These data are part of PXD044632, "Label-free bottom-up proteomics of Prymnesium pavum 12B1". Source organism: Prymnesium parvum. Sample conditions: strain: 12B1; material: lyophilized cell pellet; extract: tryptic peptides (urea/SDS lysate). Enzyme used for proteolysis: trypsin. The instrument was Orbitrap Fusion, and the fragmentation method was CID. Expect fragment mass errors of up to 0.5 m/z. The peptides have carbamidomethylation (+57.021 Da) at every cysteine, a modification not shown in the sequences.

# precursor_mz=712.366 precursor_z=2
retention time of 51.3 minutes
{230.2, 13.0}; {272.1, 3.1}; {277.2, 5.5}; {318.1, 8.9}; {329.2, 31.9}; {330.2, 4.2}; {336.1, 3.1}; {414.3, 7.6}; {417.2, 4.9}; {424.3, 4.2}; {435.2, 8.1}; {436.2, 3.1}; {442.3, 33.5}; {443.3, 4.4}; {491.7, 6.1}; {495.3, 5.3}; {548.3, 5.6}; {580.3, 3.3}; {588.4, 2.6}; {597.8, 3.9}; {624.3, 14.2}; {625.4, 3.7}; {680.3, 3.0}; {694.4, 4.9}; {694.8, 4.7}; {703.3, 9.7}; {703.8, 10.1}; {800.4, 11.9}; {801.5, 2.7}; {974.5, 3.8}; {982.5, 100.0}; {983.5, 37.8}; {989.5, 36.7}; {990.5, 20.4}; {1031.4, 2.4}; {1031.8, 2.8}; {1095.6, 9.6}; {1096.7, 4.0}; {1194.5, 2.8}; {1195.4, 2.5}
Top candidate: TQVLPGGM[+15.9949]PPSAPR, 0.99
Calculated monoisotopic mass: 1422.7289 Da | Explained intensity: 66% | Bond coverage: 5 of 13
Peak labels:
{230.2, 13.0} = b2; {272.1, 3.1} = y2; {277.2, 5.5} = ?; {318.1, 8.9} = ?; {329.2, 31.9} = b3; {330.2, 4.2} = ?; {336.1, 3.1} = ?; {414.3, 7.6} = a4; {417.2, 4.9} = ?; {424.3, 4.2} = b4-H2O; {435.2, 8.1} = ?; {436.2, 3.1} = ?; {442.3, 33.5} = b4; {443.3, 4.4} = ?; {491.7, 6.1} = y10^2; {495.3, 5.3} = ?; {548.3, 5.6} = y11^2; {580.3, 3.3} = ?; {588.4, 2.6} = ?; {597.8, 3.9} = ?; {624.3, 14.2} = y6; {625.4, 3.7} = y6 M+1; {680.3, 3.0} = ?; {694.4, 4.9} = ?; {694.8, 4.7} = ?; {703.3, 9.7} = precursor-H2O^2; {703.8, 10.1} = ?; {800.4, 11.9} = b8; {801.5, 2.7} = b8 M+1; {974.5, 3.8} = ?; {982.5, 100.0} = y10; {983.5, 37.8} = y10 M+1; {989.5, 36.7} = ?; {990.5, 20.4} = ?; {1031.4, 2.4} = ?; {1031.8, 2.8} = ?; {1095.6, 9.6} = y11; {1096.7, 4.0} = y11 M+1; {1194.5, 2.8} = ?; {1195.4, 2.5} = ?